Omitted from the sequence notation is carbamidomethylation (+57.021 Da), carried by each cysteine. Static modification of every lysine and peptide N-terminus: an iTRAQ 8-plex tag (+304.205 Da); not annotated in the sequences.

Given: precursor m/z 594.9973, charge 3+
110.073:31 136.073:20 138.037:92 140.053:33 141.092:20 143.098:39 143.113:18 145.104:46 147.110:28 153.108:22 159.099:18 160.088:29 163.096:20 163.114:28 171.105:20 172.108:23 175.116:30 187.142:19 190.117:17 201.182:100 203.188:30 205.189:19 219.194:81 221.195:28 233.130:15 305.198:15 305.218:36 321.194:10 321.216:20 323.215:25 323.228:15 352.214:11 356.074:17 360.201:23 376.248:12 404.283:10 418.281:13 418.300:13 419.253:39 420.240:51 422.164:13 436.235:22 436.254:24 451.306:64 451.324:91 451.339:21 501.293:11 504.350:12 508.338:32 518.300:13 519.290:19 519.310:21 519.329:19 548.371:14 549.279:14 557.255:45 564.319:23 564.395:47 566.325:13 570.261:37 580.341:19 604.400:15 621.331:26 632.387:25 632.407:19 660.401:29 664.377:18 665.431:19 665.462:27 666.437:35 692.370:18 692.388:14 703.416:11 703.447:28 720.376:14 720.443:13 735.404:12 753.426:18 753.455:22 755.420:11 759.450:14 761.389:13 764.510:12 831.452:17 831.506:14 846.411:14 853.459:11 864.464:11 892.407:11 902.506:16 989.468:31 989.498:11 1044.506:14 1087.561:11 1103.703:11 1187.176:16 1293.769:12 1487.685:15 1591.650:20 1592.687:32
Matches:
1) DVIAQAQSGTGK (90%)
Molecular formula: C62[13C]14H131N21[15N]2O25
Error: -22.2 ppm
Intensity explained: 16%
Backbone bonds with an ion: 10 of 11
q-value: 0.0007
Order not fixed by the main ion series: S8-G9
Annotated peaks:
- 305.198: y3²⁺
- 305.218: whole tag
- 420.240: b1
- 451.324: y1
- 501.293: b2-H2O
- 508.338: y2
- 519.310: b2
- 604.400: a3
- 632.387: b3
- 703.416: b4
- 735.404: y5-H2O
- 753.455: y5
- 831.506: b5
- 864.464: y6-NH3
- 902.506: b6

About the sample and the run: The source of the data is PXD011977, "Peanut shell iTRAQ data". This sample is of Arachis hypogaea origin. Sample conditions: run type: fraction series; material: shell; extract: high-pH reversed-phase peptide fraction; itraq channels: mixed treatment conditions. Digestion: trypsin. The measurements were made on TripleTOF 5600.